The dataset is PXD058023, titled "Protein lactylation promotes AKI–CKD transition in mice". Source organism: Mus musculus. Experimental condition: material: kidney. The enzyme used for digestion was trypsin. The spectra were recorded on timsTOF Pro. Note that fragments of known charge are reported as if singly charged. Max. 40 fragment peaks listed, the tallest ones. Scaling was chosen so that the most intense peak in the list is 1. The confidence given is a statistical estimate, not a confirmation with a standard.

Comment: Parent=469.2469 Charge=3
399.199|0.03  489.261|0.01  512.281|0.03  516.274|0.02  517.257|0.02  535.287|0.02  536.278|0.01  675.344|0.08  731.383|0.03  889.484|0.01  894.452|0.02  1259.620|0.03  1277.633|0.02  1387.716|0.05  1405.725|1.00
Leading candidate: RVC(cam)TK(hib)YIHDK (confidence 0.90)
Modified residues: carbamidomethylation on C3 and hydroxyisobutyrylation on K5; Calculated monoisotopic mass: 1404.7184 Da; Precursor error: +0.4 ppm; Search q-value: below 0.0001; Source protein: Mitochondrial-processing peptidase subunit beta (Pmpcb, Q9CXT8); Residues: 452-461
Explained peaks:
ion	m/z
y3	399.199
y4	512.281
y5	675.344
y6	889.484
b4	517.257
b5	731.383
b6	894.452
b9	1259.620
a4	489.261
parent	1405.725